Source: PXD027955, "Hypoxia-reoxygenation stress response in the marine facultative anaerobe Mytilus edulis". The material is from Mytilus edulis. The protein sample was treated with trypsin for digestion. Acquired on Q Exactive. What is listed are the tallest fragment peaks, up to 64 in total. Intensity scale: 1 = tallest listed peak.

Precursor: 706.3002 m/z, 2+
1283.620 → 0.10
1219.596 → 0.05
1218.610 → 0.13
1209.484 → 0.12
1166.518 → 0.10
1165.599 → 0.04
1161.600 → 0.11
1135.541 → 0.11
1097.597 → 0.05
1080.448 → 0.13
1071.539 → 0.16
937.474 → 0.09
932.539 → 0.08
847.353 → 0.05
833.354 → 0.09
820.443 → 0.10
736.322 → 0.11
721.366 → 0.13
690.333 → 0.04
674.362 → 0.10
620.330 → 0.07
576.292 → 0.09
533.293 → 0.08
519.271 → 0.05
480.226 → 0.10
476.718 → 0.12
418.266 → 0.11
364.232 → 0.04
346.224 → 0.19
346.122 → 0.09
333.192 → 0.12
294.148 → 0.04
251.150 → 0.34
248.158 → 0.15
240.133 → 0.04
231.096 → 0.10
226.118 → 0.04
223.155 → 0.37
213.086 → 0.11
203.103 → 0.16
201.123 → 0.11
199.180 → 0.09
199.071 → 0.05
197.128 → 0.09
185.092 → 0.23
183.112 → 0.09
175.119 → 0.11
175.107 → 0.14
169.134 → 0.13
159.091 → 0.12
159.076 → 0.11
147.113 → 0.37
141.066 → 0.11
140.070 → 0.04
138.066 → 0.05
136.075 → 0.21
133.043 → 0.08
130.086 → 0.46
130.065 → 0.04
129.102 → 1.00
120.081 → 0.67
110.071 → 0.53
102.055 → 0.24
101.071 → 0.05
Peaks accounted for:
147.113 → y1 +K
333.192 → y2 +W
519.271 → y3 +W
576.292 → y4 +G
736.322 → y5 +C(cam)
1080.448 → y8 +SEQ
203.103 → b2 +TT
129.102 → y1-18
130.086 → y1-17
847.353 → y6-17
185.092 → b2-18
175.107 → a2
346.122 → int ESE
101.071 → imm. Q
102.055 → imm. E
133.043 → imm. C(cam)
159.091 → imm. W
Ranking:
  TTESEQC(cam)GWWK: 99%
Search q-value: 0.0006
Organism: Mytilus edulis